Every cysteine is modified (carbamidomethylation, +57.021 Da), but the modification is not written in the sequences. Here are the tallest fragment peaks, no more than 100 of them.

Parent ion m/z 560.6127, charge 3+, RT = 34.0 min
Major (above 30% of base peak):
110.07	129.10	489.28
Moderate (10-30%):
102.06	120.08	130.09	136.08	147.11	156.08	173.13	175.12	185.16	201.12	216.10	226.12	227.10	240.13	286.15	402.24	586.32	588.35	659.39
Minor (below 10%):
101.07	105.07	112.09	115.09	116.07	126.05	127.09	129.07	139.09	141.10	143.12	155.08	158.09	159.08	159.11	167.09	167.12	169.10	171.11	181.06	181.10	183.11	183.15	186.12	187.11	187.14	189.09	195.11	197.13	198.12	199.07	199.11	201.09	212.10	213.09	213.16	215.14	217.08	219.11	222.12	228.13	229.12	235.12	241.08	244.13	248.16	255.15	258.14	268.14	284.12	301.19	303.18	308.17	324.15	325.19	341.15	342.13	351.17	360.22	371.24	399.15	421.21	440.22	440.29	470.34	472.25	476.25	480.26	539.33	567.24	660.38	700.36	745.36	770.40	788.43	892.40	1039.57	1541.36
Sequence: EKFAEASEEAVSVQR (0.99)
PTMs: none
Intensity explained: 27%
Bonds covered: 9 of 14
Order not fixed by the main ion series: E1-K2, F3-A4, E5-E8
Fragment assignments: y4 489.28; F immonium 120.08; y5 588.35; y1 175.12; a1 102.06; y6 659.39; b2-H2O 240.13; y3 402.24; y2-NH3 286.15; Q immonium 101.07; y7 788.43; b2 258.14; y2 303.18; y1-NH3 158.09; b7-H2O 745.36; y4-NH3 472.25; R-NH3 immonium 112.09; b8 892.40; b4 476.25

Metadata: Organism(s): Homo sapiens. Experimental condition: strain: HUVEC (primary human umbilical vein endothelial cells); material: endothelial cells; treatment: interleukin 1-beta; extract: cytoplasmic fraction; method: Q Exactive, data-dependent acquisition, label-free. The peptides result from digestion with trypsin. Acquired with HCD fragmentation.